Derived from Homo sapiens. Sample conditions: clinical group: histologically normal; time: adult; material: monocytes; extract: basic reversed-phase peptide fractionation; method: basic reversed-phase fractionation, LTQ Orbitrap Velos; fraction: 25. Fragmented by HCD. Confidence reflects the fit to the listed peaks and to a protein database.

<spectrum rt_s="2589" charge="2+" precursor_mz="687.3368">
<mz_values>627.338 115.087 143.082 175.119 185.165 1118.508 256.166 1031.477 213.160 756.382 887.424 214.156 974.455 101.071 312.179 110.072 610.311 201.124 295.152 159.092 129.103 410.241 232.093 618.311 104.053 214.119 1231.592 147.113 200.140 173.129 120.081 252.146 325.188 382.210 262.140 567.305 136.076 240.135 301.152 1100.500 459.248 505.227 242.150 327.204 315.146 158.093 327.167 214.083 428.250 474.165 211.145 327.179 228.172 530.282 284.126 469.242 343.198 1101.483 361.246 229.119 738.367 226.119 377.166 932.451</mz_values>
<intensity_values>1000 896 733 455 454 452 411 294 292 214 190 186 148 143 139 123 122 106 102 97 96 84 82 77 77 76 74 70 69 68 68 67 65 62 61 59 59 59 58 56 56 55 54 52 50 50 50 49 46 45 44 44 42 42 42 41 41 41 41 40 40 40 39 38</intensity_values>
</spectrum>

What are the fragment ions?
175.119 [y1], 312.179 [y2], 459.248 [y3], 530.282 [y4], 627.338 [y5], 756.382 [y6], 887.424 [y7], 974.455 [y8], 1031.477 [y9], 1118.508 [y10], 1231.592 [y11], 143.082 [b1], 256.166 [b2], 343.198 [b3], 158.093 [y1-NH3], 295.152 [y2-NH3], 610.311 [y5-NH3], 738.367 [y6-H2O], 1100.500 [y10-H2O], 1101.483 [y10-NH3], 325.188 [b3-H2O], 382.210 [b4-H2O], 469.242 [b5-H2O], 115.087 [a1], 228.172 [a2], 173.129 [LS-CO internal], 201.124 [LS internal], 214.083 [SGS-H2O internal], 232.093 [SGS internal], 104.053 [imm. M], 110.072 [imm. H], 120.081 [imm. F]

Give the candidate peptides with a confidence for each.
(carb)-VLSGSMEPAFHR
Confidence in the match: firm, 99%